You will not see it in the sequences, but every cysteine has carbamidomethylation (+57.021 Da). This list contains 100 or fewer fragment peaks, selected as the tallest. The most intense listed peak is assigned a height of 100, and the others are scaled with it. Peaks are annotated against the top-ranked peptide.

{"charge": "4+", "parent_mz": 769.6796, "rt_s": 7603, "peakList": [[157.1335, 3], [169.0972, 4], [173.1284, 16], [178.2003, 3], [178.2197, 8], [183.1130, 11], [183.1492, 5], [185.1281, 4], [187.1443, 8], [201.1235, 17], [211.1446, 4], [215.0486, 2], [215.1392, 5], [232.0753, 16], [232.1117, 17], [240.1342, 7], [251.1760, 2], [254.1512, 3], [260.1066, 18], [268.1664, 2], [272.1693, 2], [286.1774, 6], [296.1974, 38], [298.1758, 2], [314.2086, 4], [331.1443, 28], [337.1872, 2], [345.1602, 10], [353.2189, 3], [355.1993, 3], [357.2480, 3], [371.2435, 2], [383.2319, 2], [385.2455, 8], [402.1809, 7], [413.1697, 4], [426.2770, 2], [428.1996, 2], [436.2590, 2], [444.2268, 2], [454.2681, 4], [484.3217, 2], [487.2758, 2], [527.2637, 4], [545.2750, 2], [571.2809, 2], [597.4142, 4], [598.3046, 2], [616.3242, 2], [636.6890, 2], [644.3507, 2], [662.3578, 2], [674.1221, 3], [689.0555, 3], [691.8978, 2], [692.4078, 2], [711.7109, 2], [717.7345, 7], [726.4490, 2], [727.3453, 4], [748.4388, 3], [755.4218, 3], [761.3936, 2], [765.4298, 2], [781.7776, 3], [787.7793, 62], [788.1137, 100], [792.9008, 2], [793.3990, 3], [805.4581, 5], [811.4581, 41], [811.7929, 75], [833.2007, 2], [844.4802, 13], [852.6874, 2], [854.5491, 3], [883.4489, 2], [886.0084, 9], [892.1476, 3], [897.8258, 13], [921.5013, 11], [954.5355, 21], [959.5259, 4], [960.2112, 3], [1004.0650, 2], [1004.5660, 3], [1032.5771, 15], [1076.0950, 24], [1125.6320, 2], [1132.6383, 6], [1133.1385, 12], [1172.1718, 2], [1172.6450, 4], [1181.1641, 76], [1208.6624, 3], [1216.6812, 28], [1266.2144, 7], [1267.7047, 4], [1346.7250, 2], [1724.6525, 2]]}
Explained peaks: y2 +PR 272.1693, y3 +V 371.2435, y4 +L 484.3217, y5 +L 597.4142, y6 +E 726.4490, y7 +K 854.5491, y11^2 691.8978, y12^2 +L 748.4388, y14^2 +FQ 886.0084, y15^2 +H 954.5355, y15^3 636.6890, y16^2 +V 1004.0650, y17^2 +G 1032.5771, y18^2 +S 1076.0950, y18^3 717.7345, y19^2 +L 1132.6383, y19^3 755.4218, y20^2 +P 1181.1641, y20^3 787.7793, y21^2 +A 1216.6812, y21^3 811.4581, y22^2 +V 1266.2144, y22^3 844.4802, y23^3 +C 897.8258, y24^3 +A 921.5013, b2 +VT 201.1235, b3 +L 314.2086, b4 +A 385.2455, b5 +C 545.2750, b6 +V 644.3507, y20-H2O^2 1172.1718, y20-NH3^2 1172.6450, b2-H2O 183.1130, b3-H2O 296.1974, b5-H2O 527.2637, a2 173.1284, a4 357.2480, precursor-NH3^4 765.4298, LA-CO internal 157.1335, AP internal 169.0972, PL-CO internal 183.1492, LA internal 185.1281, TL-CO internal 187.1443, PL internal 211.1446, TL internal 215.1392, AC internal 232.0753, CV-CO internal 232.1117, CV internal 260.1066, VAP internal 268.1664, TLA internal 286.1774, PLS internal 298.1758, ACV internal 331.1443, LAC internal 345.1602, PLSG internal 355.1993, ACVA internal 402.1809, CVAP internal 428.1996, LACV internal 444.2268, PLSGV internal 454.2681, y20^3 M+1 788.1137, y21^3 M+1 811.7929, y16^2 M+1 1004.5660, y19^2 M+1 1133.1385
Candidate: VTLACVAPLSGVHFQLWRGEKELLVPR (prob. 75%) or another sequence or form (prob. 25%)

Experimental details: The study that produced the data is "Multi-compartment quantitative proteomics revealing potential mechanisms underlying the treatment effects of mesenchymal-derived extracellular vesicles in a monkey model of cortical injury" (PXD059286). The specimen is from Macaca mulatta. Aged female rhesus monkeys received a cortical injury to the hand area of primary motor cortex and were given intravenous vehicle (PBS) or mesenchymal stromal cell-derived extracellular vesicles; brain tissue, CSF and plasma proteomes were profiled over time. These runs are depleted plasma collected 14 days after injury, before the second infusion, from six monkeys. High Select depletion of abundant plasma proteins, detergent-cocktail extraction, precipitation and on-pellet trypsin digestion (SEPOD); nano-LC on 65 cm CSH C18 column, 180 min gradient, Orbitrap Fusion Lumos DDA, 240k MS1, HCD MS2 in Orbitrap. Conditions of this sample: material: depleted plasma; health: cortical injury of primary motor cortex; time: 14 days after injury (before second infusion). Protease used: trypsin. Peptides were fragmented with HCD and the spectra were recorded on Orbitrap Fusion Lumos.